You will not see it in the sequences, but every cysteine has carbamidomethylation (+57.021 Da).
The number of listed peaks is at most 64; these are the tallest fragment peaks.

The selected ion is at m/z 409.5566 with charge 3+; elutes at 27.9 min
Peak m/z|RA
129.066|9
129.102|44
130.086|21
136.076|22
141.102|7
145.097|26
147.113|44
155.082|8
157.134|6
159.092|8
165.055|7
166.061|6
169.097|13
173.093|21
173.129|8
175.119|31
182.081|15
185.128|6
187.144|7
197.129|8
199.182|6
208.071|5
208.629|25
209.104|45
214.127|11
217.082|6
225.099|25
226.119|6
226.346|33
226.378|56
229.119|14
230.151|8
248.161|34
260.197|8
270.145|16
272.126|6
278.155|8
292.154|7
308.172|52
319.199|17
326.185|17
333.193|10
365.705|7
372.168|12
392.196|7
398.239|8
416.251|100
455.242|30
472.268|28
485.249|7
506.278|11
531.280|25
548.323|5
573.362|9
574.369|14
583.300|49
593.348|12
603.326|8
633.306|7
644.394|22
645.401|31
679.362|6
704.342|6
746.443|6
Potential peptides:
1. AHVFQIDPATK [99%]
PTMs: none
Molecular formula: C56H87N15O16
Precursor error: +2.0 ppm
Share of listed intensity explained: 54%
Taxon: Homo sapiens
Precursor neutral mass: 1225.648 Da
Order not fixed by the main ion series: A1-H2
Fragment matches: 129.102 = y1-H2O | 130.086 = y1-NH3 | 141.102 = int. PA-CO | 145.097 = int. AT-CO | 147.113 = y1 | 155.082 = int. AT-H2O | 169.097 = int. PA | 173.093 = int. AT | 208.629 = y4(2+) | 209.104 = b2 | 229.119 = int. ID | 230.151 = y2-H2O | 248.161 = y2 | 270.145 = int. PAT | 292.154 = b5(2+) | 308.172 = b3 | 319.199 = y3 | 398.239 = y4-H2O | 416.251 = y4 | 455.242 = b4 | 531.280 = y5 | 583.300 = b5 | 679.362 = b6-NH3

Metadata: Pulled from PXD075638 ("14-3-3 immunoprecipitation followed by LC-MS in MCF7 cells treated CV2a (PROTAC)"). Sample source (organism): Homo sapiens. Conditions of this sample: strain: MCF7; material: cells; extract: pan-14-3-3 immunoprecipitation. Protein cleavage by trypsin. Peptides were fragmented with HCD and the spectra were recorded on Orbitrap Exploris 480.